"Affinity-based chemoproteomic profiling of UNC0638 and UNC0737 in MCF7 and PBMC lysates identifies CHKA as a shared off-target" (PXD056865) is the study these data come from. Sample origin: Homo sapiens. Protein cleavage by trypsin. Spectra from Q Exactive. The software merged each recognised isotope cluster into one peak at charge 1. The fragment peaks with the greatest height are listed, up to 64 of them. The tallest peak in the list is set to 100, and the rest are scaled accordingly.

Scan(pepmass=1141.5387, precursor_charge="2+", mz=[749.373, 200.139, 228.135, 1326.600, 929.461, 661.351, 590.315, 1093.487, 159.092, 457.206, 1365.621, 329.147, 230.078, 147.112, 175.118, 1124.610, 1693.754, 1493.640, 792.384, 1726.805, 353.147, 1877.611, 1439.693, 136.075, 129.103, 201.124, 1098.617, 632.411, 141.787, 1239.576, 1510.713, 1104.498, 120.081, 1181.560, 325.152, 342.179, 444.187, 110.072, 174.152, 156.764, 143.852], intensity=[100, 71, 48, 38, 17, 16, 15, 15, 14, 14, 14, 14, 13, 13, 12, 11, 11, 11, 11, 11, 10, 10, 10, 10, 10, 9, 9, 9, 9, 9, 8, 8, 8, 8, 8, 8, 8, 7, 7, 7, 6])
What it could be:
1) NINDVDTALSFYHMAGASLDK: 0.99
Modifications: none | Chemical formula: C99H152N26O34S | Protein: Calcium uptake protein 1, mitochondrial (MICU1, Q9BPX6) | Residues: 373-393 | Species: Homo sapiens | Observed mass: 2281.063 Da | Stretches of unproven order: N1-I2, D6-T7, F11-Y12, G16-D20
Fragment ions:
147.112: y1
590.315: y6
661.351: y7
792.384: y8
929.461: y9
1239.576: y11
1326.600: y12
1439.693: y13
1510.713: y14
1726.805: y16
228.135: b2
342.179: b3
457.206: b4
129.103: y1-H2O
325.152: b3-NH3
200.139: a2
201.124: internal LS
230.078: internal ND
329.147: internal NDV
110.072: immonium H
120.081: immonium F
136.075: immonium Y